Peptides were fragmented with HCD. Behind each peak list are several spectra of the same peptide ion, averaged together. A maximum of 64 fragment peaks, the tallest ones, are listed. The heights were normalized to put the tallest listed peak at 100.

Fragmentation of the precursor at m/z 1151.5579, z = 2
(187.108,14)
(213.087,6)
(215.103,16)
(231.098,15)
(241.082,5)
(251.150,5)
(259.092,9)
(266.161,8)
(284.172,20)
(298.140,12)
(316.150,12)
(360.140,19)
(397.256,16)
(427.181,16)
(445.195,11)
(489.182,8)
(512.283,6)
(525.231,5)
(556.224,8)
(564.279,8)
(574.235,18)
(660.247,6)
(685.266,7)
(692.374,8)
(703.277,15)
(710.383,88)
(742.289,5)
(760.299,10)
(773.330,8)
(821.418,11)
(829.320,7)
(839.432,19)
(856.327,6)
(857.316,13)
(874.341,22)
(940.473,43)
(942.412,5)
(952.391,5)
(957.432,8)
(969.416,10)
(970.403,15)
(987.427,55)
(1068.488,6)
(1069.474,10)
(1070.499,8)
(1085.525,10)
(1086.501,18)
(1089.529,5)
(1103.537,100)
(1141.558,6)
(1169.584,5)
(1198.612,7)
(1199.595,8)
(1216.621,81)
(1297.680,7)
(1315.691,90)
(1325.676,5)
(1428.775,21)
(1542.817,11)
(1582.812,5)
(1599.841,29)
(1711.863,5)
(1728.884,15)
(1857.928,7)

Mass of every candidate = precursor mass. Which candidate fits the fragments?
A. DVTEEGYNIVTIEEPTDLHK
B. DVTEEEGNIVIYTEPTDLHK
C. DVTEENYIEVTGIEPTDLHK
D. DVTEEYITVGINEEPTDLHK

The peptide is DVTEEEGNIVIYTEPTDLHK (B).

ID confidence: 0.99
Fragment assignments: y2 (284.172); y3 (397.256); y4 (512.283); y6 (710.383); y7 (839.432); y8 (940.473); y9 (1103.537); y10 (1216.621); y11 (1315.691); y12 (1428.775); y13 (1542.817); y14 (1599.841); y15 (1728.884); y16 (1857.928); b2 (215.103); b3 (316.150); b4 (445.195); b5 (574.235); b6 (703.277); b7 (760.299); b8 (874.341); b9 (987.427); b10 (1086.501); y2-H2O (266.161); y6-H2O (692.374); y7-H2O (821.418); y9-H2O (1085.525); y10-H2O (1198.612); y11-H2O (1297.680); y14-NH3 (1582.812); y15-NH3 (1711.863); b3-H2O (298.140); b4-H2O (427.181); b5-H2O (556.224); b6-H2O (685.266); b7-H2O (742.289); b8-H2O (856.327); b8-NH3 (857.316); b9-H2O (969.416); b9-NH3 (970.403); b10-H2O (1068.488); b10-NH3 (1069.474); a2 (187.108); TE-H2O internal (213.087); TE internal (231.098); EE-H2O internal (241.082); LH internal (251.150); EE internal (259.092); TEE internal (360.140); TEEE internal (489.182); PTDLH internal (564.279); y10-H2O M+1 (1199.595)